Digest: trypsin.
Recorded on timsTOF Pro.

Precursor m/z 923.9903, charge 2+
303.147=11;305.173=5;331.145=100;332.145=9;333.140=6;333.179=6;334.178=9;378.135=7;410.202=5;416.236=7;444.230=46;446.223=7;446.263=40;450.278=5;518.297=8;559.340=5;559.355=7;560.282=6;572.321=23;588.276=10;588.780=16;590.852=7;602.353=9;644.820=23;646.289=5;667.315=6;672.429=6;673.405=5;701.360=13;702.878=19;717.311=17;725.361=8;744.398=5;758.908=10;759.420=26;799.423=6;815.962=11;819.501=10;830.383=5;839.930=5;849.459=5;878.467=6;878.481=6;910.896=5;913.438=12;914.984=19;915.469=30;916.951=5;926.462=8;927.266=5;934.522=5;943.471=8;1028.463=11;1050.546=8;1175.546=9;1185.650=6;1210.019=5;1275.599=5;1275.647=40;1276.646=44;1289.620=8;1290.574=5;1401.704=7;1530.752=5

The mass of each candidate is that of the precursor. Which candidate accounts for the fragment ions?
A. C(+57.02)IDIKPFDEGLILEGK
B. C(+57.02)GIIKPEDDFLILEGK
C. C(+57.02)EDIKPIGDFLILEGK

Pick B, C(+57.02)GIIKPEDDFLILEGK. b and y ion matches: 9 for A, 18 for B and 14 for C.

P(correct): 99%
Ions assigned: 331.145 is b3 | 444.230 is b4 | 1276.646 is y11 isotope | 446.263 is y4 | 1275.647 is y11 | 915.469 is precursor-NH3++ | 572.321 is b5 | 644.820 is b11++ | 914.984 is precursor-H2O++ | 717.311 is internal PEDDFL | 701.360 is b12++ | 913.438 is b8 | 1028.463 is b9 | 303.147 is a3 | 588.276 is b10++ | 819.501 is y7 | 758.908 is y13++ | 1175.546 is b10 | 1401.704 is b12 | 416.236 is a4 | 672.429 is y6 | 333.179 is y3 | 934.522 is y8 | 559.340 is y5